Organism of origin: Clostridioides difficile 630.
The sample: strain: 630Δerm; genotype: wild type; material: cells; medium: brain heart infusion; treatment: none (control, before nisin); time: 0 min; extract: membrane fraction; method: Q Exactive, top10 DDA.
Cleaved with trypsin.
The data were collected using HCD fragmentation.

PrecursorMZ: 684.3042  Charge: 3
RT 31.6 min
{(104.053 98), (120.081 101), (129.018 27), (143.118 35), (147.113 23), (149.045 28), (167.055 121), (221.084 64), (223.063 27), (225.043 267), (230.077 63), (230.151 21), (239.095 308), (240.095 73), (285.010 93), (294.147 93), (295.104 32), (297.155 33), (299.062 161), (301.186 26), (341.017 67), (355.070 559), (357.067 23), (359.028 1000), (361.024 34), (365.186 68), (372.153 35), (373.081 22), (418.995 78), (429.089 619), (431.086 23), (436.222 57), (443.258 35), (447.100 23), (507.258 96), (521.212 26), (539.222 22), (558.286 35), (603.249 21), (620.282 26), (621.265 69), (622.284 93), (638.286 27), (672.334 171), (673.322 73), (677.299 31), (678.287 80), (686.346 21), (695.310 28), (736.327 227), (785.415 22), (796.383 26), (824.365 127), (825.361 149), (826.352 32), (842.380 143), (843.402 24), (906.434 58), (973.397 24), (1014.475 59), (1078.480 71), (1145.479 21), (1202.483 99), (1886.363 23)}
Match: ENGHTVGFMGDGINDAAAM[Oxidation]K, 99%
Monoisotopic mass: 2049.8884 Da | Mass error: +1.1 ppm | Explained intensity: 32% | Bond coverage: 14 of 19 | From protein: Magnesium-transporting ATPase, P-type 1 (mgtA, Q180M0) | Taxon: Clostridioides difficile | Order not fixed by the main ion series: E1-T5, G10-D11
Peaks accounted for: 104.05: M immonium | 120.08: F immonium | 147.11: y1 | 230.08: internal GDG | 230.15: y2-CH4SO | 294.15: y2 | 301.19: y3-CH4SO | 365.19: y3 | 372.15: internal NDAA | 436.22: y4 | 443.26: y5-CH4SO | 507.26: y5 | 521.21: b5-H2O | 539.22: b5 | 558.29: y6-CH4SO | 620.28: b6-H2O | 621.27: b6-NH3 | 622.28: y6 | 638.29: b6 | 672.33: y7-CH4SO | 677.30: b7-H2O | 695.31: b7 | 736.33: y7 | 785.42: y8-CH4SO | 824.37: b8-H2O | 842.38: b8 | 906.43: y9 | 1078.48: y11 | 1202.48: b12